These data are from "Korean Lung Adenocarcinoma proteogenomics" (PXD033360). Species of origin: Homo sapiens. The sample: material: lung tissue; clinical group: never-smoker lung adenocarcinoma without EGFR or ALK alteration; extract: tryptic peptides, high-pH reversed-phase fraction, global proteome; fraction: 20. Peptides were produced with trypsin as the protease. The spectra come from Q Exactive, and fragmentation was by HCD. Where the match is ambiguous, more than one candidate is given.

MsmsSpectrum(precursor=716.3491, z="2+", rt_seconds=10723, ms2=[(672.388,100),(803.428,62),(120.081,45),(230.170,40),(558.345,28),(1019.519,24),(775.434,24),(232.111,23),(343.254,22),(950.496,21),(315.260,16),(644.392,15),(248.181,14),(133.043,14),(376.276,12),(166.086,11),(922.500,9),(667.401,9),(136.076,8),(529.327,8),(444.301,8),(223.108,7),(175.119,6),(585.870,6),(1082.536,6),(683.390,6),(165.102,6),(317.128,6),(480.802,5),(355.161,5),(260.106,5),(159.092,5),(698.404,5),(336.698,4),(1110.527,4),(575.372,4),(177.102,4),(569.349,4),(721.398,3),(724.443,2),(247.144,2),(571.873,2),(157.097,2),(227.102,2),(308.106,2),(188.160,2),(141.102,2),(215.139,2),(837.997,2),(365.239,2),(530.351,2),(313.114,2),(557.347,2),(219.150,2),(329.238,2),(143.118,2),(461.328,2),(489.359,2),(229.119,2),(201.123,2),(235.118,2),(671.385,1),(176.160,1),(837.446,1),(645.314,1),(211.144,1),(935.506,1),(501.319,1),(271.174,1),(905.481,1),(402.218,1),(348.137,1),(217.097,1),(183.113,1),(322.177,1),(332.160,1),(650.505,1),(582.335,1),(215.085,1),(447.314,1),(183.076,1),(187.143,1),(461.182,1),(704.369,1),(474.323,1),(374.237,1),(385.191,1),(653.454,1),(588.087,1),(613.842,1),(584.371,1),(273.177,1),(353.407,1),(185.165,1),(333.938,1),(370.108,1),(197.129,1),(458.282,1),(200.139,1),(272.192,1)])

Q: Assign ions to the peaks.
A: 120.081 -> immonium F, 133.043 -> immonium C(cam), 157.097 -> internal VG, 166.086 -> y1, 223.108 -> y2, 230.170 -> tag ion, 232.111 -> internal C[Carbamidomethyl]V-CO, 260.106 -> internal C[Carbamidomethyl]V, 308.106 -> internal FC[Carbamidomethyl], 315.260 -> a1, 317.128 -> internal C[Carbamidomethyl]VG, 322.177 -> y3, 343.254 -> b1, 444.301 -> b2, 461.182 -> internal TNNM, 530.351 -> a3, 558.345 -> b3, 644.392 -> a4, 672.388 -> b4, 775.434 -> a5, 803.428 -> b5, 922.500 -> a6, 950.496 -> b6, 1082.536 -> a7, 1110.527 -> b7

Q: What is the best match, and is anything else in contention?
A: {"[TMT6plex]-ITNNMFC[Carbamidomethyl]VGF": 0.99}

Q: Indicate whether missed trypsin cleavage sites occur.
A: Missed cleavages: none.

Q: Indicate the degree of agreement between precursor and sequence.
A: The computed m/z is 716.3517; the error is therefore -3.7 ppm.

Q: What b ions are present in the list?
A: b1, b2, b3, b4, b5, b6 and b7.

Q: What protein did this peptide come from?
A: Trypsin-2 (PRSS2, P07478), residues 179 to 188.